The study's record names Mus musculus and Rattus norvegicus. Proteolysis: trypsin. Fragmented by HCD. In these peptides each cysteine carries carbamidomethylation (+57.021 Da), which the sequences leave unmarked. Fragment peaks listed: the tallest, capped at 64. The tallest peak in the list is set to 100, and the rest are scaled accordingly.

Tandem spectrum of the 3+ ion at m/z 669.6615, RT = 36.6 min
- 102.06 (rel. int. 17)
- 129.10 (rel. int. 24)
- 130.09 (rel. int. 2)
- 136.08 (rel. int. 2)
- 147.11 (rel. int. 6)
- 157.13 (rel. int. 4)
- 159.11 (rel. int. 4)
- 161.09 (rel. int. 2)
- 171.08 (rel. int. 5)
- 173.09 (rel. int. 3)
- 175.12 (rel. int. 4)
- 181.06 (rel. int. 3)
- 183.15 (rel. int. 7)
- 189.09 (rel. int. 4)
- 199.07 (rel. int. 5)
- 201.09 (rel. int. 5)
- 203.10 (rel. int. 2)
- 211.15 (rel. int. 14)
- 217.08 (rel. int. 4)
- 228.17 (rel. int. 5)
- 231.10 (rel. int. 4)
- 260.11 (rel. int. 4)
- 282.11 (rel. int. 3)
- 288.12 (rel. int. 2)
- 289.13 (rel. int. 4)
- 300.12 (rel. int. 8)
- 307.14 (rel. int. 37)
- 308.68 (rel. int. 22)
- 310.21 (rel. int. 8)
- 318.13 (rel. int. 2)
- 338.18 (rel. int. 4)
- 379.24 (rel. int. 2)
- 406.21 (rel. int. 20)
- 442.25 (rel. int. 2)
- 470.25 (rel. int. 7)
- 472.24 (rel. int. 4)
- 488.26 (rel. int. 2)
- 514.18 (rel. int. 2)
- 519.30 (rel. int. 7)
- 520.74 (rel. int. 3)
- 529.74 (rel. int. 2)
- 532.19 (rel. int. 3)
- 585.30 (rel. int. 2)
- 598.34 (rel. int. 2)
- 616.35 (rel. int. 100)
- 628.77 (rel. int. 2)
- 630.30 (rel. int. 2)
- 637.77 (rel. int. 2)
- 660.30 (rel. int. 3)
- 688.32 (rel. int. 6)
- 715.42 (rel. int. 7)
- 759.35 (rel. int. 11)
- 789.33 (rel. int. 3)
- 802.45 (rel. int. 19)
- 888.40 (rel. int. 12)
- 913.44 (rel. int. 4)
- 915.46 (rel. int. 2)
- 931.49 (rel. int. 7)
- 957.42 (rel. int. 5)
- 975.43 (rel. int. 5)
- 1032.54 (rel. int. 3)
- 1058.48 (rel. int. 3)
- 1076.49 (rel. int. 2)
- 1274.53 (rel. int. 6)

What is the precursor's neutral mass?
It comes to 2005.963 Da, via (m/z − 1.00728) × 3.

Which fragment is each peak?
y1 +K 147.11, y2 +C 307.14, y3 +V 406.21, y4 +L 519.30, y5 +P 616.35, y5 2+ 308.68, y6 +V 715.42, y7 +S 802.45, y8 +E 931.49, y9 +T 1032.54, b2 +VK 228.17, b4 +ED 472.24, b6 +SE 688.32, b7 +A 759.35, b8 +E 888.40, b9 +S 975.43, b10 +T 1076.49, y1-H2O 129.10, y1-NH3 130.09, y2-H2O 289.13, b2-NH3 211.15, b9-H2O 957.42, b10-H2O 1058.48, b10-H2O 2+ 529.74, b12-H2O 1274.53, b12-H2O 2+ 637.77, internal ST-CO 161.09, internal ST-H2O 171.08, internal EA-CO 173.09, internal ST 189.09, internal SE-H2O 199.07, internal EA 201.09, internal TE-CO 203.10, internal SE 217.08, internal TE 231.10, internal VC 260.11, internal SEA 288.12, internal EST-H2O 300.12, internal VPL 310.21, internal EST 318.13, Imm-E 102.06

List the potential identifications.
* VKEDSEAESTESVPLVCK: 99%

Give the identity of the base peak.
The peak at m/z 616.35 is assigned to y5, which represents the last 5 residues (PLVCK), charge 1+.

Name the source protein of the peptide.
Metabotropic glycine receptor (Gpr158, D4A6L0, Rattus norvegicus), residues 861 to 878.